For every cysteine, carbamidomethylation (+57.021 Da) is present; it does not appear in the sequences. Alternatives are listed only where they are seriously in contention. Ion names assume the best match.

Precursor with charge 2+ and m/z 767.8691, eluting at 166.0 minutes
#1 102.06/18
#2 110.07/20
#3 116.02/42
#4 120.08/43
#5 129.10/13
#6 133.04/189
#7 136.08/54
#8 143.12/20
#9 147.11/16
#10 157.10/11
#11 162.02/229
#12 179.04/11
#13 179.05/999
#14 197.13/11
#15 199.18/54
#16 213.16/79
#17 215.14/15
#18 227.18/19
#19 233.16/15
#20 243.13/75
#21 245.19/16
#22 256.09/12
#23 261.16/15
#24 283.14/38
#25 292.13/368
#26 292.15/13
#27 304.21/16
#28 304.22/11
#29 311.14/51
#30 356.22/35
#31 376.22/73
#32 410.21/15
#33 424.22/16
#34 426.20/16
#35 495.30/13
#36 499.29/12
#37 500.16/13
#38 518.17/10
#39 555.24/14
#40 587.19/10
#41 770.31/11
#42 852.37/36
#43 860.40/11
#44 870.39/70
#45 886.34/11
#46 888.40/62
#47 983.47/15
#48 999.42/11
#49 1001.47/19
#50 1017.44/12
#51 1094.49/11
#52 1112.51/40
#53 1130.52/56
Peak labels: 179.05 y1 +C; 292.13 y2 +I; 888.40 b9; 1001.47 b10 +I; 1130.52 b11 +E; 426.20 b5-H2O; 555.24 b6-H2O; 870.39 b9-H2O; 983.47 b10-H2O; 1112.51 b11-H2O; 143.12 a2; 860.40 a9; 199.18 LI-CO internal; 215.14 IE-CO internal; 227.18 LI internal; 243.13 IE internal; 356.22 LIE internal; 102.06 Imm-E; 133.04 Imm-C(cam)
Putative peptide: GLGTDEDSLIEIIC
Certainty: 0.90
Could also be: none in contention
Molecular formula: C64H107N15O26S; Precursor mass error: +0.3 ppm; Intensity explained: 68%; Bond coverage: 5 of 13; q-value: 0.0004; Termini: one end was not made by the enzyme; Order taken from the database: G1-L9

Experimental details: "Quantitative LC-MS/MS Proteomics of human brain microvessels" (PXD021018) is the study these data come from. Organism: Homo sapiens. Conditions of this sample: material: brain microvessels; extract: tryptic peptides (FASP). Digestion protease: trypsin. Run on Q Exactive HF, fragmented with HCD.